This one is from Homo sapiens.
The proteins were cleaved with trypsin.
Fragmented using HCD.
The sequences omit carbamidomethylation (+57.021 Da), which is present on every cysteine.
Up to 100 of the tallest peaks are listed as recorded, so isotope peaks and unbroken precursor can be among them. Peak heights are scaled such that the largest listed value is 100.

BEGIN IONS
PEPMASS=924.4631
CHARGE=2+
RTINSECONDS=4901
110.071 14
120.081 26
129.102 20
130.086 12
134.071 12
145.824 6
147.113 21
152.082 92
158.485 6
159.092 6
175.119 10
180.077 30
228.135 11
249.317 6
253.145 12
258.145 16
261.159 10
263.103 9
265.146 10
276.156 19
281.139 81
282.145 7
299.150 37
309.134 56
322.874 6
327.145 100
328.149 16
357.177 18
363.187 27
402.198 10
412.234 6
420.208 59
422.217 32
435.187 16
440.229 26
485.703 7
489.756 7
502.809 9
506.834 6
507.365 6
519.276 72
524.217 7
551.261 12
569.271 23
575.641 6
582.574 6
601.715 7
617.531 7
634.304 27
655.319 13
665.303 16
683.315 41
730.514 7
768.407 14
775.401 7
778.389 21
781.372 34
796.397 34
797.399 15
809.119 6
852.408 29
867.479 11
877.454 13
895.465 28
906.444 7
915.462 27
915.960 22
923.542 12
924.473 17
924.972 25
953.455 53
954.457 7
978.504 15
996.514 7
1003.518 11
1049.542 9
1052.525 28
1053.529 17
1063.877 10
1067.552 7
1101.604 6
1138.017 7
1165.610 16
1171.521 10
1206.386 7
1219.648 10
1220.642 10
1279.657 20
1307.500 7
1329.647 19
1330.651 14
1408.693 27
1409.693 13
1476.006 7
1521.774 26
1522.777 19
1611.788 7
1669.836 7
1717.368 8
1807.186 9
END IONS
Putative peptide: (ac)-HFLENLVTAFDVGSEK - confident, 99%
Chemical formula: C84H126N20O27; Error: +0.8 ppm; Explained intensity: 77%; Backbone bonds with an ion: 15 of 15; Source protein: Collagen alpha-1(XIV) chain (COL14A1, Q05707); Residues: 179-194; Precursor neutral mass: 1846.912 Da; Residues the ladder does not order: none
Assignments: b2 327.145 | a1 152.082 | y5 519.276 | y4 420.208 | b2-H2O 309.134 | y9 953.455 | b5 683.315 | a2 299.150 | b6 796.397 | y7 781.372 | b3-H2O 422.217 | b1 180.077 | y8 852.408 | b7 895.465 | y10 1052.525 | y3 363.187 | y6 634.304 | precursor-H2O(2+) 915.462 | y13 1408.693 | y14 1521.774 | b3 440.229 | F immonium 120.081 | b4 569.271 | precursor-H2O(2+) 13C 915.960 | y1 147.113 | b6-H2O 778.389 | y12 1279.657 | y1-H2O 129.102 | y2 276.156 | b11 1329.647 | y14 13C 1522.777 | LEN internal 357.177 | y10 13C 1053.529 | y2-H2O 258.145 | b2 13C 328.149 | y11 1165.610 | b5-H2O 665.303 | TAFD internal 435.187 | b8-H2O 978.504 | b6 13C 797.399 | b11 13C 1330.651 | H immonium 110.071 | a6 768.407 | b7-H2O 877.454 | y13 13C 1409.693 | a5 655.319 | y1-NH3 130.086 | b4-H2O 551.261 | NL internal 228.135 | FL internal 261.159 | y4-H2O 402.198 | b9-H2O 1049.542 | FD internal 263.103 | y9 13C 954.457 | b8-H2O(2+) 489.756 | b9 1067.552 | b8 996.514 | a3 412.234